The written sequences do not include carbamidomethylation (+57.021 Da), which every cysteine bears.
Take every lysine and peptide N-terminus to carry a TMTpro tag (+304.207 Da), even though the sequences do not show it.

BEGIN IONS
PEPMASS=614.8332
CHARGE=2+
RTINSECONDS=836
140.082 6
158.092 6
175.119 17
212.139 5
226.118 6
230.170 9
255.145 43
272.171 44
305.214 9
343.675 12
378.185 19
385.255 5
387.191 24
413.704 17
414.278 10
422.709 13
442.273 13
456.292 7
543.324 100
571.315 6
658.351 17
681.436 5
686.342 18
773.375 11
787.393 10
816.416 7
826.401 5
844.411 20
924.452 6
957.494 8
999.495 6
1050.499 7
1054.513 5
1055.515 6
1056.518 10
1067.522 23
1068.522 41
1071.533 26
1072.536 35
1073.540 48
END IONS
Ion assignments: 175.119 = y1 | 272.171 = y2 | 385.255 = y3 | 456.292 = y4 | 543.324 = y5 | 658.351 = y6 | 787.393 = y7 | 442.273 = b1 | 571.315 = b2 | 686.342 = b3 | 773.375 = b4 | 387.191 = b4^2 | 844.411 = b5 | 422.709 = b5^2 | 957.494 = b6 | 158.092 = y1-17 | 255.145 = y2-17 | 378.185 = b4-18^2 | 826.401 = b5-18 | 413.704 = b5-18^2 | 414.278 = a1 | 816.416 = a5 | 305.214 = tag ion
Likeliest peptide: HEDSAIPR, 0.99
Theoretical neutral mass: 1227.6532 Da
Precursor error: -1.1 ppm
Share of listed intensity explained: 62%
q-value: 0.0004
Source protein: Cell division cycle 5-like protein (Cdc5l, O08837)
Observed mass: 1227.652 Da
Residues whose order the peaks leave open: none

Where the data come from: Sample organism: Rattus norvegicus. Conditions of this sample: material: whole brain. The peptides come from proteins digested with trypsin. Instrument and fragmentation method: Orbitrap Fusion, HCD.